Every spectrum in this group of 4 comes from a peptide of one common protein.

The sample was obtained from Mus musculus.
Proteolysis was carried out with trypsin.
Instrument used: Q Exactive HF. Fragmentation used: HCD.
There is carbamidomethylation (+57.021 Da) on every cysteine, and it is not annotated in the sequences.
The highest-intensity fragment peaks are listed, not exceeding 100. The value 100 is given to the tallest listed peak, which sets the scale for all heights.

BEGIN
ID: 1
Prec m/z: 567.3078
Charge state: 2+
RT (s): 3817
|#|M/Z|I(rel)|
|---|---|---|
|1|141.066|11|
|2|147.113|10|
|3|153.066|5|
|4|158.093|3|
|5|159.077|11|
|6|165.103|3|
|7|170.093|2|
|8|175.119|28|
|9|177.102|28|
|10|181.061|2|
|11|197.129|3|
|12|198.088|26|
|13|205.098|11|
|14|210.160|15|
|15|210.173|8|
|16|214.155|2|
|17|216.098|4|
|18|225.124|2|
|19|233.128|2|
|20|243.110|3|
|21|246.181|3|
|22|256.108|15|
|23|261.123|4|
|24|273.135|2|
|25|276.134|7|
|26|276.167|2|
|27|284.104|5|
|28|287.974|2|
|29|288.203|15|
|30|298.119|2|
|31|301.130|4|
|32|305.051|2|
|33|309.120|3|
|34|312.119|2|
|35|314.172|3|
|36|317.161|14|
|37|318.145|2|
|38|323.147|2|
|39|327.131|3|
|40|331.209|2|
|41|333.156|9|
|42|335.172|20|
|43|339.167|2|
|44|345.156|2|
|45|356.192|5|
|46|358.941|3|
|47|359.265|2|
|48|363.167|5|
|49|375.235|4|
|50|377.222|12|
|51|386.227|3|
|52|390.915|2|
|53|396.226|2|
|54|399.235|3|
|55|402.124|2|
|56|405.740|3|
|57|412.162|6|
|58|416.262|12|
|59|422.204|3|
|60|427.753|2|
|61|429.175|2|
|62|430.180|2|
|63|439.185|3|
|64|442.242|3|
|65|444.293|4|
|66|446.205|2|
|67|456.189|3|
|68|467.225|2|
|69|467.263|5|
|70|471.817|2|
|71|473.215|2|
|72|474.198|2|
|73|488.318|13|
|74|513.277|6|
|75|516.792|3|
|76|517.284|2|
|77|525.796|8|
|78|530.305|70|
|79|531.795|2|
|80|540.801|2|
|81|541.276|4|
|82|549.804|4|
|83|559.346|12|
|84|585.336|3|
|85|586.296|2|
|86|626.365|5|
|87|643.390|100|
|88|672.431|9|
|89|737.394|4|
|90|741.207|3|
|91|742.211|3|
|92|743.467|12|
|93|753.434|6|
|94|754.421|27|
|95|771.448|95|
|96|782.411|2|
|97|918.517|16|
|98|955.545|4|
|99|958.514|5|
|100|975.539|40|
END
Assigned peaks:
- 175.12: y1
- 288.20: y2
- 416.26: y3
- 530.31: y4
- 643.39: y5
- 771.45: y6
- 386.23: y6^2
- 918.52: y7
- 975.54: y8
- 159.08: b2
- 216.10: b3
- 363.17: b4
- 158.09: y1-NH3
- 399.24: y3-NH3
- 513.28: y4-NH3
- 626.37: y5-NH3
- 754.42: y6-NH3
- 958.51: y8-NH3
- 141.07: b2-H2O
- 198.09: b3-H2O
- 345.16: b4-H2O
- 473.22: b5-H2O
- 474.20: b5-NH3
- 586.30: b6-H2O
- 335.17: a4
- 177.10: int(GF-CO)
- 205.10: int(GF)
- 243.11: int(NQ)
- 276.13: int(FQ)
- 333.16: int(GFQ)
- 356.19: int(QLN)
Candidate: GTGFQLNQLR, 0.99

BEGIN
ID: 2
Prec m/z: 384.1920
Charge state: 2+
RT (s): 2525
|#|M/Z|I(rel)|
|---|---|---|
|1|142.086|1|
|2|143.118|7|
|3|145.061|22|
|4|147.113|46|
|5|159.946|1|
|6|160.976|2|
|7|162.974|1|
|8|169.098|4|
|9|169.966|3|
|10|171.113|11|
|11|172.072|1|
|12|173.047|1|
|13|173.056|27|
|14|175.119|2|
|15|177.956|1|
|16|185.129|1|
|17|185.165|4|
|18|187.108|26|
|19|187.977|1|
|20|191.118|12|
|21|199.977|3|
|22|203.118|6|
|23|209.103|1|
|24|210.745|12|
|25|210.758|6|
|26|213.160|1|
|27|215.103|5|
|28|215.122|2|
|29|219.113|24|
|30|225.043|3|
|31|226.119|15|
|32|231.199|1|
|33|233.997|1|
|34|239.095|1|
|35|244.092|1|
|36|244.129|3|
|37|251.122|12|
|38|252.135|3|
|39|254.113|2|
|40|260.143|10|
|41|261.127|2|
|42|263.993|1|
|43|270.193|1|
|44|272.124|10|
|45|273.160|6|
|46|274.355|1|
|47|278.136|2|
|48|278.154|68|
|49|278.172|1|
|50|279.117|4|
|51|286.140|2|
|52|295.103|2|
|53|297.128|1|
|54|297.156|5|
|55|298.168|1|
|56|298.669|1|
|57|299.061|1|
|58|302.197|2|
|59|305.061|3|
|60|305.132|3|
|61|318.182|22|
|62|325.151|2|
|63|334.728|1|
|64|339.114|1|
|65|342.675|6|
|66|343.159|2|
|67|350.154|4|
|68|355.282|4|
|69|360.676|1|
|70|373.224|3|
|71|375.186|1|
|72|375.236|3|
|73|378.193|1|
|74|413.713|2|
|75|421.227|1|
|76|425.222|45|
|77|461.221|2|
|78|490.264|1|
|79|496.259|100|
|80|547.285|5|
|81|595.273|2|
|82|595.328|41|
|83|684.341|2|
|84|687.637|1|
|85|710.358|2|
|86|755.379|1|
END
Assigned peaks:
- 147.11: y1
- 278.15: y2
- 425.22: y3
- 496.26: y4
- 595.33: y5
- 298.17: y5^2
- 710.36: y6
- 173.06: b2
- 272.12: b3
- 343.16: b4
- 260.14: y2-H2O
- 261.13: y2-NH3
- 254.11: b3-H2O
- 325.15: b4-H2O
- 145.06: a2
- 244.13: a3
- 375.19: precursor-H2O^2
- 143.12: int(VA-CO)
- 171.11: int(VA)
- 187.11: int(DV-CO)
- 191.12: int(AF-CO)
- 215.10: int(DV)
- 219.11: int(AF)
- 251.12: int(FM-CO)
- 279.12: int(FM)
- 286.14: int(DVA)
- 318.18: int(VAF)
- 350.15: int(AFM)
Candidate: GDVAFMK, 0.99

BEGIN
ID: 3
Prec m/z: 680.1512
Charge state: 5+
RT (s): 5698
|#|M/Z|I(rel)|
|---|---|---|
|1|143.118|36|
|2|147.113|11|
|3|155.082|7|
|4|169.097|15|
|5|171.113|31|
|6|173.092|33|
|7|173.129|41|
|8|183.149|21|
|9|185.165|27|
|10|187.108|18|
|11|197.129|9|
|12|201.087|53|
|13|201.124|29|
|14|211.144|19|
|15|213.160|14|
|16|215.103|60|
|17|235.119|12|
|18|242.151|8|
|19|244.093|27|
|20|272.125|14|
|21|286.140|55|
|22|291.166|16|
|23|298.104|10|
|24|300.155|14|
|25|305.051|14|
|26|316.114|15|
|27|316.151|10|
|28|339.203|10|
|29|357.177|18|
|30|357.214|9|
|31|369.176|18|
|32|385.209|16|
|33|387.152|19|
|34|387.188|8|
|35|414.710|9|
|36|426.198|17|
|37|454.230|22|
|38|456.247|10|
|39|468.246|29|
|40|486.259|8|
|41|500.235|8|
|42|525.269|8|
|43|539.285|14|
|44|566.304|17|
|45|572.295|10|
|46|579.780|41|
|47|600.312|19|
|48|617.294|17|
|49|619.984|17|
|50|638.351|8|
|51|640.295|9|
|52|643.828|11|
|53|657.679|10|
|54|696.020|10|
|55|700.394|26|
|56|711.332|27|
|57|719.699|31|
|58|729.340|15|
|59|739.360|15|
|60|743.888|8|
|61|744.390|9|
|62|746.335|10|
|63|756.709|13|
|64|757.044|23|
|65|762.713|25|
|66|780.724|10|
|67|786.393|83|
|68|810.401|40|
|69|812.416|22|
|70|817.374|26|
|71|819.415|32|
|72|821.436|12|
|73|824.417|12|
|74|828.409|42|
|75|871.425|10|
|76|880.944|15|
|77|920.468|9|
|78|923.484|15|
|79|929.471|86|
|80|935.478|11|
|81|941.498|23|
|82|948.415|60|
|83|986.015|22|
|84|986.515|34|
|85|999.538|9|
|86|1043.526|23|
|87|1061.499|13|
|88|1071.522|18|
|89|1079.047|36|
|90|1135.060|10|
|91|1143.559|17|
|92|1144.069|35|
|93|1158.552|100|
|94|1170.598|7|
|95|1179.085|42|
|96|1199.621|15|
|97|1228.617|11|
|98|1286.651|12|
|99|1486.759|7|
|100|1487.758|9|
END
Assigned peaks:
- 147.11: y1
- 291.17: y3
- 454.23: y4
- 617.29: y5
- 746.34: y6
- 817.37: y7
- 948.42: y8
- 1061.50: y9
- 1158.55: y10
- 579.78: y10^2
- 1286.65: y11
- 643.83: y11^2
- 1486.76: y13
- 743.89: y13^2
- 812.42: y14^2
- 880.94: y15^2
- 929.47: y16^2
- 619.98: y16^3
- 986.02: y17^2
- 657.68: y17^3
- 1043.53: y18^2
- 696.02: y18^3
- 1079.05: y19^2
- 719.70: y19^3
- 1143.56: y20^2
- 762.71: y20^3
- 1179.09: y21^2
- 786.39: y21^3
- 1228.62: y22^2
- 819.42: y22^3
- 215.10: b2
- 286.14: b3
- 385.21: b4
- 486.26: b5
- 828.41: b9
- 941.50: b10
- 920.47: y16-H2O^2
- 1135.06: y20-NH3^2
- 468.25: b5-H2O
- 739.36: b8-H2O
- 810.40: b9-H2O
- 923.48: b10-H2O
- 187.11: a2
- 357.21: a4
- 143.12: int(AV-CO)
- 171.11: int(AV)
- 173.09: int(AE-CO)
- 173.13: int(VT-CO)
- 183.15: int(LP-CO)
- 185.17: int(LV-CO)
- 201.09: int(AE)
- 201.12: int(VT)
- 211.14: int(LP)
- 213.16: int(LV)
- 235.12: int(PH)
- 242.15: int(GAL)
- 244.09: int(DGA)
- 272.13: int(VDG)
- 298.10: int(EAD-H2O)
- 300.16: int(VAE)
- 316.11: int(EAD)
- 316.15: int(TVD)
- 357.18: int(DGAL)
- 387.15: int(AEAD)
- 387.19: int(DAVT)
- 572.30: int(PHHSL)
- 700.39: int(PHHSLK)
- 744.39: y13^2+i
- 986.52: y17^2+i
- 1144.07: y20^2+i
- 1487.76: y13+i
Candidate: VDAVTVDGALVAEADLPHHSLKPIMAEYYGSK, 0.99

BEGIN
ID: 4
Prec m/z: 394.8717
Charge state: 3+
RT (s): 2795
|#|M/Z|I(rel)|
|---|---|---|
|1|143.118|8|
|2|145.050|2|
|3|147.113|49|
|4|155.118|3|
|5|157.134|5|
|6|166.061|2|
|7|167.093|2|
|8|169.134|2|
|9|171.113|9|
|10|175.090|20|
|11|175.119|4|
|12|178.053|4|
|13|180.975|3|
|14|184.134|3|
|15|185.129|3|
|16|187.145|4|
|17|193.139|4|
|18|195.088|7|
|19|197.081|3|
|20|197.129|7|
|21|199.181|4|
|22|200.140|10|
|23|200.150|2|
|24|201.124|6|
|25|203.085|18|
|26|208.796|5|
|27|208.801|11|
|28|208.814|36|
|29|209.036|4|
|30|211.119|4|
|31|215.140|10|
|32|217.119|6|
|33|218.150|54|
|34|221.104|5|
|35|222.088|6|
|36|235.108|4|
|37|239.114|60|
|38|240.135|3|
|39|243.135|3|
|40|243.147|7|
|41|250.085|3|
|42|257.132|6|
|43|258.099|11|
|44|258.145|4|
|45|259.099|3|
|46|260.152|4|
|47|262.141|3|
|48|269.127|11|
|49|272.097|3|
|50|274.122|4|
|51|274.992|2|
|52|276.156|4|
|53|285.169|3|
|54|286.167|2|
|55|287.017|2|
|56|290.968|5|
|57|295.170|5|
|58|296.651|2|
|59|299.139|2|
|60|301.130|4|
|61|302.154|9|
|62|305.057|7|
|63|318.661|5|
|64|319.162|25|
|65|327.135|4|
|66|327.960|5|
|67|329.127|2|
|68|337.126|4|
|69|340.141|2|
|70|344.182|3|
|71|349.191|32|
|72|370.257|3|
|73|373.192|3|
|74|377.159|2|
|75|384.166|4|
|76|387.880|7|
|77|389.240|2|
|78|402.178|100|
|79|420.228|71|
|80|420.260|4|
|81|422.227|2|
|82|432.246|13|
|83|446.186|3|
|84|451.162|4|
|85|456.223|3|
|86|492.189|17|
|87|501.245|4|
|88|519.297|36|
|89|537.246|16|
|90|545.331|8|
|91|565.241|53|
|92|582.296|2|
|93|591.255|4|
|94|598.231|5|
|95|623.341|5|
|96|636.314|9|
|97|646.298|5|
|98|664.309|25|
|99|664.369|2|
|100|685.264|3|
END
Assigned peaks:
- 147.11: y1
- 218.15: y2
- 349.19: y3
- 420.23: y4
- 519.30: y5
- 260.15: y5^2
- 239.11: b2
- 402.18: b3
- 565.24: b4
- 664.31: b5
- 200.14: y2-H2O
- 201.12: y2-NH3
- 221.10: b2-H2O
- 384.17: b3-H2O
- 274.12: b4-H2O^2
- 646.30: b5-H2O
- 373.19: b6-H2O^2
- 211.12: a2
- 537.25: a4
- 636.31: a5
- 143.12: int(VA-CO)
- 171.11: int(VA)
- 175.09: int(AM-CO)
- 203.09: int(AM)
- 299.14: int(YY-CO)
- 301.13: int(HY)
- 302.15: int(VAM)
- 327.14: int(YY)
Candidate: THYYVVAMAK, 0.99

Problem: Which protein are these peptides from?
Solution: Inhibitor of carbonic anhydrase (Inhca, Q9DBD0).

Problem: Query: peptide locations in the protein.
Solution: VDAVTVDGALVAEADLPHHSLKPIMAEYYGSK (76-107), THYYVVAMAK (112-121), GTGFQLNQLR (123-132), GDVAFMK (550-556).

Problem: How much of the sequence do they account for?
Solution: The protein has 700 residues and they cover 59 of them (8%).